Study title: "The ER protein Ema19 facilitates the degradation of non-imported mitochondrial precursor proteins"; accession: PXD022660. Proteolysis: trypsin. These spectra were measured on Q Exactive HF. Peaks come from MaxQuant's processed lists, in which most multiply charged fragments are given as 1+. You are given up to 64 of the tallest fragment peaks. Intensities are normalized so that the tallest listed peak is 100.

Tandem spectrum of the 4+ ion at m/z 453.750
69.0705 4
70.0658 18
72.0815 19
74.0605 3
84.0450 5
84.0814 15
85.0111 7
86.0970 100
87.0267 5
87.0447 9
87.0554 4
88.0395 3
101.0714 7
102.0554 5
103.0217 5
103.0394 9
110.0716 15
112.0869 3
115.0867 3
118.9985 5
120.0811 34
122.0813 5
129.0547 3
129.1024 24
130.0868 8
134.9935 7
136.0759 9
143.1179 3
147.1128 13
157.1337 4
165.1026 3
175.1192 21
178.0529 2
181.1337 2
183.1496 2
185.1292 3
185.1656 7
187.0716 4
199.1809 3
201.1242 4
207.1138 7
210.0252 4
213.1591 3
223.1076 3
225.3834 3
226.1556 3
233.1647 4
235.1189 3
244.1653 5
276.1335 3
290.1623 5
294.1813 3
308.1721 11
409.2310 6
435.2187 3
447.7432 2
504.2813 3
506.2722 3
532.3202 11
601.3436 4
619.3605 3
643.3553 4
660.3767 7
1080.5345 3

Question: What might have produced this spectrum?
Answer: {"GIHPTIIADSFQSAAKR": "high"}

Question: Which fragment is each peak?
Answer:
immonium P	70.0658
immonium T	74.0605
immonium Q-NH3	84.0450
immonium K-NH3	84.0814
immonium L/I	86.0970
immonium D	88.0395
immonium Q	101.0714
immonium H	110.0716
immonium R-NH3	112.0869
immonium F	120.0811
a2	143.1179
internal IA-CO	157.1337
y1	175.1192
internal IA	185.1292
internal AD	187.0716
internal HP	235.1189
internal FQ	276.1335
b3-H2O	290.1623
b3	308.1721
y8^2+	447.7432
b5	506.2722
y5	532.3202
b6-H2O	601.3436
b6	619.3605
y6-NH3	643.3553
y6	660.3767
y10	1080.5345

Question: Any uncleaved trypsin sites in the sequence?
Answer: The peptide has 1, after K16.

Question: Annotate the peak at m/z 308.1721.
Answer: At m/z 308.1721 the ion is b3, which denotes the first 3 residues (GIH), charge 1+.

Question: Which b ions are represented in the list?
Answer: b3, b5 and b6.

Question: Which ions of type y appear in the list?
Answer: y1, y5, y6, y8 and y10.